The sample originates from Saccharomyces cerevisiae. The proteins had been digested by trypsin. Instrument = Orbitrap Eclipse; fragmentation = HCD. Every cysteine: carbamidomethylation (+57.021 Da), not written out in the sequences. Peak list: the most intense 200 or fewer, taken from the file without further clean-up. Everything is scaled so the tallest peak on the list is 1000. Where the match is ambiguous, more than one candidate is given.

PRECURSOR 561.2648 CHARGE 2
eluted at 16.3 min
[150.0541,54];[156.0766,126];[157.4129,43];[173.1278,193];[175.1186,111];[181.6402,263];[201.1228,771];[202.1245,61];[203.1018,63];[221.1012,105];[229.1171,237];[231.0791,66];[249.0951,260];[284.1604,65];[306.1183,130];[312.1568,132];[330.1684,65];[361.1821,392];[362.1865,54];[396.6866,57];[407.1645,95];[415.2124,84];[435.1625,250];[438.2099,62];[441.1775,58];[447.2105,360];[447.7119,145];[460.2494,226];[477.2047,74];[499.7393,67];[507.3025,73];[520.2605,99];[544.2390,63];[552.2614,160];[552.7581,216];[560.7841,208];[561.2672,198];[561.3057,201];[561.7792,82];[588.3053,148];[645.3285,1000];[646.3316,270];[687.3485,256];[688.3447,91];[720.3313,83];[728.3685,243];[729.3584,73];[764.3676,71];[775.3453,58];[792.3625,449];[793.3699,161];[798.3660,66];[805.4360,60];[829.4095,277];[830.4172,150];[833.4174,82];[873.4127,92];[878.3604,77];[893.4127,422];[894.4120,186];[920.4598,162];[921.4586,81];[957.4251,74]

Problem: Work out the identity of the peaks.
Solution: y1 +R 175.1186, y3 +GE 361.1821, y4 +V 460.2494, y5 +Q 588.3053, y6 +G 645.3285, y7 +M[Oxidation] 792.3625, y7++ 396.6866, y8 +T 893.4127, y8++ 447.2105, b2 +DL 229.1171, b3 +T 330.1684, b4 +M[Oxidation] 477.2047, y7-CH4SO 728.3685, y7-NH3 775.3453, y8-CH4SO 829.4095, y8-CH4SO++ 415.2124, y8-H2O++ 438.2099, b3-H2O 312.1568, a2 201.1228, precursor-H2O++ 552.2614, precursor-NH3++ 552.7581, precursor++ 561.2672, a2 iso1 202.1245, y3 iso1 362.1865, y8++ iso1 447.7119, y6 iso1 646.3316, y7 iso1 793.3699, y8-CH4SO iso1 830.4172, y8 iso1 894.4120

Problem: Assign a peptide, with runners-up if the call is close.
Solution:
- DLTM[Oxidation]GQVGER | 99%